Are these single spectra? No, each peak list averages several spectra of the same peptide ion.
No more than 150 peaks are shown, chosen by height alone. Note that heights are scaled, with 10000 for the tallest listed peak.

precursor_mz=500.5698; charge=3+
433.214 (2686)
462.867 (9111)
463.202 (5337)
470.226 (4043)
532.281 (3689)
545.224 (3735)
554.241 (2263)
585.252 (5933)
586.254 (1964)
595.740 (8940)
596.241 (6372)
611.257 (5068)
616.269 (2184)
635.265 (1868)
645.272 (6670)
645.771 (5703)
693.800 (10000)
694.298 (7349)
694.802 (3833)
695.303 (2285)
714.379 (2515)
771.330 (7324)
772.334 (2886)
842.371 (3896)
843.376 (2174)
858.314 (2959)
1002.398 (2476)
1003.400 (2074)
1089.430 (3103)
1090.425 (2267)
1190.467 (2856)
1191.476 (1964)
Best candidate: IPVTSC[+57.0215]AWDHEGK
Assignment confidence: confident, 99%
Share of listed intensity explained: 84%; Bond coverage: 9 of 12; Stretches of unproven order: H10-K13
Annotation: 470.226 y4+, 585.252 y5+, 771.330 y6+, 842.371 y7+, 1002.398 y8+, 1089.430 y9+, 545.224 y9++, 1190.467 y10+, 595.740 y10++, 645.272 y11++, 693.800 y12++, 462.867 y12+++, 616.269 int. PVTSC[+57.0215]A, 463.202 y12+++ 13C, 586.254 y5+ 13C, 596.241 y10++ 13C, 645.771 y11++ 13C, 694.298 y12++ 13C, 694.802 y12++ 13C2, 695.303 y12++ 13C3, 772.334 y6+ 13C, 843.376 y7+ 13C, 1003.400 y8+ 13C, 1090.425 y9+ 13C, 1191.476 y10+ 13C

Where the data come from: Taxon: Zea mays. Tandem mass spectra were obtained by CID.